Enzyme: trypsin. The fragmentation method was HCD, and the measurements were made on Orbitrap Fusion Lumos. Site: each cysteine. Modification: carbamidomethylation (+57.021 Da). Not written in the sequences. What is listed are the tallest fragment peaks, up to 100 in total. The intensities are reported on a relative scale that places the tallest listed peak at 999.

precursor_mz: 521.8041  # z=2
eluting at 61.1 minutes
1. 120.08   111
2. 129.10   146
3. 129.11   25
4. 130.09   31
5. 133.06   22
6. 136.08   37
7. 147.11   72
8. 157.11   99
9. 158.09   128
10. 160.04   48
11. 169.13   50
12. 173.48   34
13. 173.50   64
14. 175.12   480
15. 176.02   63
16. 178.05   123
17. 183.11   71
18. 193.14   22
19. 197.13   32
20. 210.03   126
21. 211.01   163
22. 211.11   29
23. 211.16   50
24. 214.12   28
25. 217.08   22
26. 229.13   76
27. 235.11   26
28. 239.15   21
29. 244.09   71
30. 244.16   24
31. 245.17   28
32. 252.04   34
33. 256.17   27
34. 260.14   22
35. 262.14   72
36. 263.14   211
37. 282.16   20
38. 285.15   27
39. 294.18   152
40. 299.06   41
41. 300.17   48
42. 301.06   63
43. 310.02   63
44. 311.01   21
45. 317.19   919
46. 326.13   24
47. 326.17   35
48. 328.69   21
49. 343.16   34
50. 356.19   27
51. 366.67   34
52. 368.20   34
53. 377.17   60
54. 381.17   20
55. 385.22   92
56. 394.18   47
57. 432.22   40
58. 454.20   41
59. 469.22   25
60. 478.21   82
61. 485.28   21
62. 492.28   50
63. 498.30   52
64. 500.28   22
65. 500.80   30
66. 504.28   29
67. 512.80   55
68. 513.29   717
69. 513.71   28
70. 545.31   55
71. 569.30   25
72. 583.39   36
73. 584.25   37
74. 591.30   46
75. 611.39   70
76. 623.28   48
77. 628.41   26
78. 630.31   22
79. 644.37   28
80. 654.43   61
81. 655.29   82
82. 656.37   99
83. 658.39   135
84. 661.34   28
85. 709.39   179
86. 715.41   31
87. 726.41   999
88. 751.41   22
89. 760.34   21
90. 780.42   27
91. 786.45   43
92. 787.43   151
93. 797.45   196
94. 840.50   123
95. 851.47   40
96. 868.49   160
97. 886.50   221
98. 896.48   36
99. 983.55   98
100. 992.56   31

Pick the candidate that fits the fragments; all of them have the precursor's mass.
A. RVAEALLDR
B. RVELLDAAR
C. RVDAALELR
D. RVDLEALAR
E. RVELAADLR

Option: B; peptide: RVELLDAAR.

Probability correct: 0.99
Peaks accounted for:
mz,ion
175.12,y1 +R
317.19,y3 +AA
432.22,y4 +D
545.31,y5 +L
658.39,y6 +L
787.43,y7 +E
886.50,y8 +V
385.22,b3 +RVE
498.30,b4 +L
611.39,b5 +L
726.41,b6 +D
797.45,b7 +A
868.49,b8 +A
157.11,y1-H2O
158.09,y1-NH3
229.13,y2-NH3
300.17,y3-NH3
239.15,b2-NH3
368.20,b3-NH3
709.39,b6-NH3
780.42,b7-NH3
851.47,b8-NH3
129.11,a1
583.39,a5
840.50,a8
512.80,prec-H2O^2+
513.29,prec-NH3^2+
Looks chimeric with: AAIAAAAAAAAAK/2 at m/z 521.31, with y1 147.11, b3 256.17, y8 644.37, y9 715.41, y10 786.45